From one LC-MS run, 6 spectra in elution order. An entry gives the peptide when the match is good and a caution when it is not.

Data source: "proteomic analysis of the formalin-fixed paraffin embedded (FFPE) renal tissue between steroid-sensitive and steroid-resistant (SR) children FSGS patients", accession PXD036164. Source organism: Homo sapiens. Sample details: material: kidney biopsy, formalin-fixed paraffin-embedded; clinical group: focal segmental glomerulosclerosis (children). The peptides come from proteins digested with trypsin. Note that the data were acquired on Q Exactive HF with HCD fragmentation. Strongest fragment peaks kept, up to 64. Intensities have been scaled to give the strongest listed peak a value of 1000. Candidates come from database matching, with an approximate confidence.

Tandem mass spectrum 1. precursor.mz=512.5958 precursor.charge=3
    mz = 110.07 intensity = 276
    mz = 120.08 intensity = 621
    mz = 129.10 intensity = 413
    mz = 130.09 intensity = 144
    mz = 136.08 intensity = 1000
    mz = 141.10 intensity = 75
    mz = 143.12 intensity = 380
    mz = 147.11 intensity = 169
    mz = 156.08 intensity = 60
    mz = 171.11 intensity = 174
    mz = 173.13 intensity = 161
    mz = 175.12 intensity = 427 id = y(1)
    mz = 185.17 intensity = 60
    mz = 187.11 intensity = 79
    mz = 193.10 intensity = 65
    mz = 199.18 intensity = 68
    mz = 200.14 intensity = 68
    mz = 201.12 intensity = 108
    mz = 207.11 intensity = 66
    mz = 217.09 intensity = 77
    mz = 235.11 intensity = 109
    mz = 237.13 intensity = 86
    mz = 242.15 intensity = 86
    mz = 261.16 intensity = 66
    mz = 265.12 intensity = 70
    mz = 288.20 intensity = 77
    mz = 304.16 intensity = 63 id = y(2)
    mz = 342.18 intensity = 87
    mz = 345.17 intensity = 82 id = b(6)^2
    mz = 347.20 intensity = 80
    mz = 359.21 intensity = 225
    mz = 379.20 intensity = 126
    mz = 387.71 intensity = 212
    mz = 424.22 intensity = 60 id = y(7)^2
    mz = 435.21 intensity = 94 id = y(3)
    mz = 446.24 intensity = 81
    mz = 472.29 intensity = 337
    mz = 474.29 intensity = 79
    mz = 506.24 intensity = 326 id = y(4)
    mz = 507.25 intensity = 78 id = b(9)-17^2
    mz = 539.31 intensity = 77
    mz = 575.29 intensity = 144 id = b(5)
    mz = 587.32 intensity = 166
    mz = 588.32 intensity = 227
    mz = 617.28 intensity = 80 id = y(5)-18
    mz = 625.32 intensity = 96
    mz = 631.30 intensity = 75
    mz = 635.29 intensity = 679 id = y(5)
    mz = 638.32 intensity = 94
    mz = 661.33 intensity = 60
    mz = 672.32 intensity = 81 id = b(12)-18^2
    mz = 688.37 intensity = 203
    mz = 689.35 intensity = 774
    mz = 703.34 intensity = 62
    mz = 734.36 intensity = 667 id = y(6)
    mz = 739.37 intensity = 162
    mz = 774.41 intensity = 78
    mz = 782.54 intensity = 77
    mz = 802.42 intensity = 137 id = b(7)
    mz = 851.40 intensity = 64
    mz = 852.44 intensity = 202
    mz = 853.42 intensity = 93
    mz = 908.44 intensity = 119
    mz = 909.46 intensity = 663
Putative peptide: VK[Methyl]EGM[Oxidation]NIVEAMER
How sure: 65%
Runners-up: VKE[Methyl]GM[Oxidation]NIVEAMER [25%]
Positional isomers that this scan does not fully resolve.
Taxon: Homo sapiens

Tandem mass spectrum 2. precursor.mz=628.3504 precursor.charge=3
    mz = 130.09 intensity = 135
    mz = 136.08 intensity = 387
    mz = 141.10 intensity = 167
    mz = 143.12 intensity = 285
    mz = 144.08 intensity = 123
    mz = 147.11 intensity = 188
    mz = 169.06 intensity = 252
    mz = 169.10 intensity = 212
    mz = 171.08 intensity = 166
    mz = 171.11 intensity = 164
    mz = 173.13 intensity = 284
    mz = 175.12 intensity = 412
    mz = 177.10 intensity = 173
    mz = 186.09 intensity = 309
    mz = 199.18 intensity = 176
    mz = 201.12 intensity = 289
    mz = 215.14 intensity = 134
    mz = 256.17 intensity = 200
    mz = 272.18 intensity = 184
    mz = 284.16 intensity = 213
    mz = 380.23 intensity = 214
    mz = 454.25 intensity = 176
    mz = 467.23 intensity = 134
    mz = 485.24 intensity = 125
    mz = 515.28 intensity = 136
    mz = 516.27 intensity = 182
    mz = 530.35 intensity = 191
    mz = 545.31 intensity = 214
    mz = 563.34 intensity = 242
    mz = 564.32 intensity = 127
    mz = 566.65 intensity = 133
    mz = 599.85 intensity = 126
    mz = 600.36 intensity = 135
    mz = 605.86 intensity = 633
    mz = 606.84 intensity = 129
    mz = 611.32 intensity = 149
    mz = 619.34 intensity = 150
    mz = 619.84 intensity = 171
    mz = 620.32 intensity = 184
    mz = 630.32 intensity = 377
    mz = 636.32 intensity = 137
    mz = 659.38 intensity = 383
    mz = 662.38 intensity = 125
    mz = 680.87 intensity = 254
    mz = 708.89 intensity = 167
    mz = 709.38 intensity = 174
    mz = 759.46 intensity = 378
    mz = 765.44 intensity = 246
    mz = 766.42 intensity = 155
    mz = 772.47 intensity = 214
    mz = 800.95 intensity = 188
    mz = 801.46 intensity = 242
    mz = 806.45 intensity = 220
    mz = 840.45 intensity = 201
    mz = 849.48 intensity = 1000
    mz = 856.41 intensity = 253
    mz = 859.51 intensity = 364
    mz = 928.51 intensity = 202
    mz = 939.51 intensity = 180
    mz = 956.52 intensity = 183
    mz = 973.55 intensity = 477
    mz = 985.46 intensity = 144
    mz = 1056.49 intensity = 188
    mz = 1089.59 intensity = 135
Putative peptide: no peptide assigned

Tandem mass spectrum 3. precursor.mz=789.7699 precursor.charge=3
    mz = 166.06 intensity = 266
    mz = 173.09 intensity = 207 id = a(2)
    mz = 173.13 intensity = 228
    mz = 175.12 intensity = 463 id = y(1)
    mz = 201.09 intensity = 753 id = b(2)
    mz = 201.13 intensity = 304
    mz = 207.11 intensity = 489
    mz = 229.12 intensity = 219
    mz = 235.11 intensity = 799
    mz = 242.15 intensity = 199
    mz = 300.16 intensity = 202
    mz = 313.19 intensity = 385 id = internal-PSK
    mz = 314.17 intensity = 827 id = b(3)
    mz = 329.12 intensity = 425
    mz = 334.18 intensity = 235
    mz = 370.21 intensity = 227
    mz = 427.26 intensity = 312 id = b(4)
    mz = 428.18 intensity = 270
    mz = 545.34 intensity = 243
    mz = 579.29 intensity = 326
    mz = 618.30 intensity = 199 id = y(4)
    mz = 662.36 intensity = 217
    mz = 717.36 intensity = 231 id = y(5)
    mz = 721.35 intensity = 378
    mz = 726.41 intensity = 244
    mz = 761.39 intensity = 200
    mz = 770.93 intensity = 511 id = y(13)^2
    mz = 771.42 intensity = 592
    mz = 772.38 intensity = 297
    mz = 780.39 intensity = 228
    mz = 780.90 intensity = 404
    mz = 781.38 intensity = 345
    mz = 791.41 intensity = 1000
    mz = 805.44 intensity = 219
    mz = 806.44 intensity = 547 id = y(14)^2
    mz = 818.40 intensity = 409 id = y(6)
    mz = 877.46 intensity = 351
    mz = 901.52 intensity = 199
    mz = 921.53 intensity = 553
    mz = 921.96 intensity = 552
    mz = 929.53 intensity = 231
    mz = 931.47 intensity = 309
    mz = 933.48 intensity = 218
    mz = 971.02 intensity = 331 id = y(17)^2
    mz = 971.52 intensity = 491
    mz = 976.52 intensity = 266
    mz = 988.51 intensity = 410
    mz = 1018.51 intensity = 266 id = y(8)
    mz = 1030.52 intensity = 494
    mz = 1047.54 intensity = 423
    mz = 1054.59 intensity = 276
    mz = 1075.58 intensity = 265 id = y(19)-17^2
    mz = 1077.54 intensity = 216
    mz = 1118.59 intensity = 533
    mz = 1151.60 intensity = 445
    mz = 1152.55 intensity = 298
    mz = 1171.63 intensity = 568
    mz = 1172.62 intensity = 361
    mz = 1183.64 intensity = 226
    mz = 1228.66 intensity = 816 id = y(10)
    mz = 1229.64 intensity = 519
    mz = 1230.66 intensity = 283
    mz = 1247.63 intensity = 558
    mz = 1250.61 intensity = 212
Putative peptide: AELLVTEAPSKPITVTVE[Carbamidomethyl]EQR
How sure: 35%
Runners-up: AELLVTEAPSKPITVTVEE[Carbamidomethyl]QR [35%]
Positional isomers that this scan does not fully resolve.

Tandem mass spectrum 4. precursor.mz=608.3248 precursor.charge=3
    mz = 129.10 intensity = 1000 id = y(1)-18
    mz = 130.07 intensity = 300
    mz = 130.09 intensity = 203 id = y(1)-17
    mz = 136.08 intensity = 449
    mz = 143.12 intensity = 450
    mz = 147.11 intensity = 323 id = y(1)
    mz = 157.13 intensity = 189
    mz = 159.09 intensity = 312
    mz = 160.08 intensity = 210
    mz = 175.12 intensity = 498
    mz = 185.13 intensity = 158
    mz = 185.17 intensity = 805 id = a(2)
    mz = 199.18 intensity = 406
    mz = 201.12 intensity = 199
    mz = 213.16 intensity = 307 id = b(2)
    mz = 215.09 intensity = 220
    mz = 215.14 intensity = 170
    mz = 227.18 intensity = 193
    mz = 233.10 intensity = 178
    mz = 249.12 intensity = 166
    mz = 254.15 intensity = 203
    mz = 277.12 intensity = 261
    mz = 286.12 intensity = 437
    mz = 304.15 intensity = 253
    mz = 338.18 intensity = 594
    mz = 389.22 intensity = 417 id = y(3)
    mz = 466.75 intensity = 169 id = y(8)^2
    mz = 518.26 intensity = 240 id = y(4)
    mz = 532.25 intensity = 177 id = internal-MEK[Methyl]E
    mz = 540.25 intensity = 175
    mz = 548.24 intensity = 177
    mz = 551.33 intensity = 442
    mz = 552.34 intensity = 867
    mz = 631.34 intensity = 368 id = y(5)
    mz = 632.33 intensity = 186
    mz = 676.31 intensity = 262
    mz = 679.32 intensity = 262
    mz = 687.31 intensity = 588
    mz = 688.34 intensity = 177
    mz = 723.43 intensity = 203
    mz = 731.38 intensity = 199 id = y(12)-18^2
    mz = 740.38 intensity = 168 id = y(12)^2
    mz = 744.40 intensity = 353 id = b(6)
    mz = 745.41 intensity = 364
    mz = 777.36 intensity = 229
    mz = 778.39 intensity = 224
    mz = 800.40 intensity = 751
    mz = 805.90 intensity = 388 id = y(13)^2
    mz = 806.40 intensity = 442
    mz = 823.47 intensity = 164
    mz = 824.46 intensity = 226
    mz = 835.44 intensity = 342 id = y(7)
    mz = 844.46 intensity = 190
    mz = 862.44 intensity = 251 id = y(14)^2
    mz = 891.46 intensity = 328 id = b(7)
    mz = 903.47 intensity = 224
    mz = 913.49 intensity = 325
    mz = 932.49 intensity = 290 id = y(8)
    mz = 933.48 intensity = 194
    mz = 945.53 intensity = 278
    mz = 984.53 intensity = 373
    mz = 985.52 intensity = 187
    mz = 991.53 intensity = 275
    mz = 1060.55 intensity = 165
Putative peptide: VLMEK[Methyl]EFPGFLENQK
How sure: 50%
Runners-up: VLMEKE[Methyl]FPGFLENQK [20%]; VLME[Methyl]KEFPGFLENQK [20%]
Positional isomers that this scan does not fully resolve.
Taxon: Homo sapiens

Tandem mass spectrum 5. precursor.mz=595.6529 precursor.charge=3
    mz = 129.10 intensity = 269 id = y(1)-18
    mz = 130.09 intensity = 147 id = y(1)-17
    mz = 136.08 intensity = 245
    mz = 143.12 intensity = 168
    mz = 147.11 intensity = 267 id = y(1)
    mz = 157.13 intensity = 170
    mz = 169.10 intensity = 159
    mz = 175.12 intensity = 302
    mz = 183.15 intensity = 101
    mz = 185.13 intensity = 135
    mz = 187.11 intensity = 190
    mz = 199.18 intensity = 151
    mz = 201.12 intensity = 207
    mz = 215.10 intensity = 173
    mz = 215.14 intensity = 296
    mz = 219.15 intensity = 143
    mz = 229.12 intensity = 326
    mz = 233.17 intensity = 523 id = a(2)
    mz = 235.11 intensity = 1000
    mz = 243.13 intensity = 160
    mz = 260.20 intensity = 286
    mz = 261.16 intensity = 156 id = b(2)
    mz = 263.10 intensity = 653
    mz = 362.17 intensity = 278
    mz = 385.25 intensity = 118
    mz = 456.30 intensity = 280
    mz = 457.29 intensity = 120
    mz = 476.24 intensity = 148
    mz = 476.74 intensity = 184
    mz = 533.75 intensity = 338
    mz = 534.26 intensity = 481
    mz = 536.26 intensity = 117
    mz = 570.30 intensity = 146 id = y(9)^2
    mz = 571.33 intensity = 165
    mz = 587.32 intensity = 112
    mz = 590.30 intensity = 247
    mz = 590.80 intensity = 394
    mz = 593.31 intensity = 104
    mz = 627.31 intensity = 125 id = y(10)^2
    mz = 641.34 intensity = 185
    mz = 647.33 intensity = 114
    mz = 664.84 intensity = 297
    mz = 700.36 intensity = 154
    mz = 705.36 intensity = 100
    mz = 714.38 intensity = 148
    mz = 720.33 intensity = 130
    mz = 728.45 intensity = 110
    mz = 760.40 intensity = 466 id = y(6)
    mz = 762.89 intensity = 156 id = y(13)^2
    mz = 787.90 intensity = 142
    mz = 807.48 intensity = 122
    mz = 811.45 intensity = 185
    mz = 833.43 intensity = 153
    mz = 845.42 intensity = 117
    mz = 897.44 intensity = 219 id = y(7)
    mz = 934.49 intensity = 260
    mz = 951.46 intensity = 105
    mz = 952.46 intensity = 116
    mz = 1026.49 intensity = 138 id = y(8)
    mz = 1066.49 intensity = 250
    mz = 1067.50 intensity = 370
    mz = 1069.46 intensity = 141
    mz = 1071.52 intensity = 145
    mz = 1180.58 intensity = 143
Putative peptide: FLTAVNLEHPEMLE[Methyl]K
How sure: 50%
Runners-up: FLTAVNLEHPE[Methyl]MLEK [35%]
Positional isomers that this scan does not fully resolve.
Taxon: Homo sapiens

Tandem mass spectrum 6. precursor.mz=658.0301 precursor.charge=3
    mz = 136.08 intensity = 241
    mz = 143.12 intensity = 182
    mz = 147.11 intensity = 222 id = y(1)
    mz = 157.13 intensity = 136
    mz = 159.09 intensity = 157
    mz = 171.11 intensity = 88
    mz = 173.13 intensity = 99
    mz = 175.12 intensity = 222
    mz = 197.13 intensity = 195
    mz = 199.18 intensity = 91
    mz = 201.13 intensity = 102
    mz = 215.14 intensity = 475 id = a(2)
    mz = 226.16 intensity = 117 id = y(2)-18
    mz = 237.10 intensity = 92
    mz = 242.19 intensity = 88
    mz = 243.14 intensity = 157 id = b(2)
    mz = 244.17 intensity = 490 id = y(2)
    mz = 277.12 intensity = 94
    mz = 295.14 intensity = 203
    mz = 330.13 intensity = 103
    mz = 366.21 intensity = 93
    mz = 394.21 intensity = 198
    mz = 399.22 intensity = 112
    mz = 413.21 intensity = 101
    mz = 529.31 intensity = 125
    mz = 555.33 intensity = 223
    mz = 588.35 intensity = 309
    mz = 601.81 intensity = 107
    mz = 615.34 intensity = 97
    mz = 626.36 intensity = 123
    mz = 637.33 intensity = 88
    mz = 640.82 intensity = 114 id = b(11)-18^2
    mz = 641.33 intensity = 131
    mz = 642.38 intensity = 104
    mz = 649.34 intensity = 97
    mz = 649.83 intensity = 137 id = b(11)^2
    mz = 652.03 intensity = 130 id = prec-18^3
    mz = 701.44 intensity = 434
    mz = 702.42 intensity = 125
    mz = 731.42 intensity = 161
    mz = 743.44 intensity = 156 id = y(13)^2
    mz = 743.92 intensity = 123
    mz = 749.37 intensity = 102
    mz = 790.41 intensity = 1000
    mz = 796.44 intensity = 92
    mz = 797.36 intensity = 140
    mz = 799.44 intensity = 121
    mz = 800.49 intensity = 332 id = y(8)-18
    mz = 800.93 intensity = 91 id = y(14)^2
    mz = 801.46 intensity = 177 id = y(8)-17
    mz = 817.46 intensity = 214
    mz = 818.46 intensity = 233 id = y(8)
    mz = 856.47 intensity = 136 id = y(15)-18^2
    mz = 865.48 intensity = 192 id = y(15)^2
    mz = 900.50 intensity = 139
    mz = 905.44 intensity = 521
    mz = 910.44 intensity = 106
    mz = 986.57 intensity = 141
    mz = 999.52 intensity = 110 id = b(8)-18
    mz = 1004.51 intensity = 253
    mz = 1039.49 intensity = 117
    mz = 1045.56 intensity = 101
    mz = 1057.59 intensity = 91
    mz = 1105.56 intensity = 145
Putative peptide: ELEDFK[Methyl]LQHGSILGFPK
How sure: 35%